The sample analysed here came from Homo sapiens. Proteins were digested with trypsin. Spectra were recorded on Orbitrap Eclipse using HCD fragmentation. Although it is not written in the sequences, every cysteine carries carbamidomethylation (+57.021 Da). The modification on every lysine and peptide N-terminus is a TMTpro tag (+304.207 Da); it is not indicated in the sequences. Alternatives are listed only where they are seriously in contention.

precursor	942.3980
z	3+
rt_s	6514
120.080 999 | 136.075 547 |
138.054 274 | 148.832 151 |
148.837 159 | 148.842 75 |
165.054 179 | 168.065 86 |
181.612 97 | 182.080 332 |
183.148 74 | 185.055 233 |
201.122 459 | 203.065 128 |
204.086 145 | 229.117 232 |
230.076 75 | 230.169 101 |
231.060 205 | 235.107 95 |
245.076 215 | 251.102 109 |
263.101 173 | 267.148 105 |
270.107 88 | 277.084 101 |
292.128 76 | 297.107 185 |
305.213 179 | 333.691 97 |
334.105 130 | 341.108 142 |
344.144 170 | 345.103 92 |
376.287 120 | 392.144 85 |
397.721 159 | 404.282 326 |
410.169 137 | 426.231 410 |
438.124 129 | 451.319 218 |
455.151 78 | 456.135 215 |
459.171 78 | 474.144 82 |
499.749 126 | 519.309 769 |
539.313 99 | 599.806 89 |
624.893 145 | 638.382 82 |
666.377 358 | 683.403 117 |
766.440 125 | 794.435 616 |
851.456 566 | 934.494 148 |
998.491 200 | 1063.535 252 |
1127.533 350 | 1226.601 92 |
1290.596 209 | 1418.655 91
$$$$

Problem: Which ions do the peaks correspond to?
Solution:
120.080  F immonium
519.309  b(2)
794.435  b(4)
851.456  b(5)
136.075  Y immonium
201.122  internal DL-CO
666.377  b(3)
1127.533  b(7)
182.080  y(1)
404.282  b(1)
1063.535  b(7)-CH4SO
229.117  internal DL
245.076  internal DE
1290.596  b(8)
231.060  internal DD
998.491  b(6)
297.107  y(2)
305.213  tag ion
263.101  internal DF
344.144  internal DLD
934.494  b(6)-CH4SO
410.169  internal FFD
334.105  internal GM(ox)E
203.065  internal DD-CO
766.440  a(4)
376.287  a(1)
277.084  internal M(ox)E
235.107  internal DF-CO
345.103  internal GGDD
1226.601  b(8)-CH4SO
1418.655  b(9)
392.144  internal DEF
638.382  a(3)
459.171  internal DLDD
292.128  internal YQ
230.076  internal GGD

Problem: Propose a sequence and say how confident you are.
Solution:
#1 VDFQGM(ox)EYQGGDDEFFDLDDY (prob. 0.99)

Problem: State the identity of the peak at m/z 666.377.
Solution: The ion b(3) gives the peak at m/z 666.377; it corresponds to the first 3 residues (VDF), charge 1+.

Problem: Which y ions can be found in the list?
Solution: y1 and y2.